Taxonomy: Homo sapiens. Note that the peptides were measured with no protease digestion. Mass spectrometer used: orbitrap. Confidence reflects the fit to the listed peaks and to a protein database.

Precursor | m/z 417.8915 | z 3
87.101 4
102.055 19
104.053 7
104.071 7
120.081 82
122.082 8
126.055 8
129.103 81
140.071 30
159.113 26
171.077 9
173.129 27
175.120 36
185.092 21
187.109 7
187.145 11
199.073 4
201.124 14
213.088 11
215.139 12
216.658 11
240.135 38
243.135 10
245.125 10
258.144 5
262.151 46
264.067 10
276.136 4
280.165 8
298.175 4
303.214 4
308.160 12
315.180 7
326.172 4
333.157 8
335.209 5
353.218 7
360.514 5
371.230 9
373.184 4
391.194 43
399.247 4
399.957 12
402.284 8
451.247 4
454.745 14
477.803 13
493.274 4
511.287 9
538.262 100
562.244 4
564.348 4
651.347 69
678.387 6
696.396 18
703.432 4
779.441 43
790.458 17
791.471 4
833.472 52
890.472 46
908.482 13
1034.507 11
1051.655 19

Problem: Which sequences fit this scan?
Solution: ETIEKIFESR
Confidence: high

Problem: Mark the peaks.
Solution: 538.262 = y(4); 120.081 = imm F; 651.347 = y(5); 890.472 = y(7)-H2O; 262.151 = y(2); 779.441 = y(6); 391.194 = y(3); 240.135 = int. EK-H2O; 175.120 = y(1); 102.055 = a(1); 696.396 = b(6)-H2O; 454.745 = y(7) 2+; 908.482 = y(7); 215.139 = int. TI; 187.145 = int. TI-CO; 213.088 = b(2)-H2O; 245.125 = y(2)-NH3; 243.135 = int. IE; 371.230 = int. IEK; 511.287 = y(8) 2+; 353.218 = int. IEK-H2O; 258.144 = int. EK; 373.184 = y(3)-H2O; 326.172 = y(5) 2+

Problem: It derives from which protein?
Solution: Small subunit processome component 20 homolog (UTP20, O75691), residues 387 to 396.

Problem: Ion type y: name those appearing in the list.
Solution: y1, y2, y3, y4, y5, y6, y7 and y8.